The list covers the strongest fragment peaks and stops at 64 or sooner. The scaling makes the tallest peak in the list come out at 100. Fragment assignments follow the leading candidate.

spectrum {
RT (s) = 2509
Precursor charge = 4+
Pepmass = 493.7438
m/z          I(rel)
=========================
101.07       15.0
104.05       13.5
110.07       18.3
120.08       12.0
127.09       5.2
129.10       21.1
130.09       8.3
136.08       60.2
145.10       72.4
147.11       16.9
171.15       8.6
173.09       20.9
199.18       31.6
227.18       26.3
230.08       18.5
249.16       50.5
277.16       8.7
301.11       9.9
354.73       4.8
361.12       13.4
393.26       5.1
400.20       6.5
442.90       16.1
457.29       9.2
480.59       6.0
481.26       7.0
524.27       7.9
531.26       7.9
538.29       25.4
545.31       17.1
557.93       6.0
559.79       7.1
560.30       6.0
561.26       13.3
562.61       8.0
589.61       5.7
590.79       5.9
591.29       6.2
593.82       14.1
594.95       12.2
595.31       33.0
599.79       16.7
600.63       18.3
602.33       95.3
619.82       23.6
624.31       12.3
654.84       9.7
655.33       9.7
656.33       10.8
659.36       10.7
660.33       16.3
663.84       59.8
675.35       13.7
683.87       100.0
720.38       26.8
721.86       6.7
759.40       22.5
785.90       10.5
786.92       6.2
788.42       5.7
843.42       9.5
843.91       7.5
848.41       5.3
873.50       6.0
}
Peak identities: y1 at 147.11, y9^2 at 559.79, y10^2 at 595.31, y11^2 at 663.84, y11^3 at 442.90, y12^2 at 720.38, y12^3 at 480.59, y13^2 at 785.90, y13^3 at 524.27, y14^2 at 843.42, y14^3 at 562.61, y15^3 at 600.63, y16^3 at 624.31, b2 at 173.09, y1-18 at 129.10, y1-17 at 130.09, y11-18^2 at 654.84, y11-17^2 at 655.33, a2 at 145.10, internal AND at 301.11, internal NDM at 361.12, immonium M at 104.05, immonium H at 110.07
Putative peptide: TANDMIHAENMRLGRDK
Reliability: 0.99
Share of listed intensity explained: 37%
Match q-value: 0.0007
Protein match: Moesin (Msn, P26041)
Protein positions: 539-555

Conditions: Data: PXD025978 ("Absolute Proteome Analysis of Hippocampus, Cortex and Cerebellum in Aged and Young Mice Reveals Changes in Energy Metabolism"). Organism of origin: Mus musculus. Protease: trypsin. MS2 spectra: HCD, acquired on Q Exactive HF.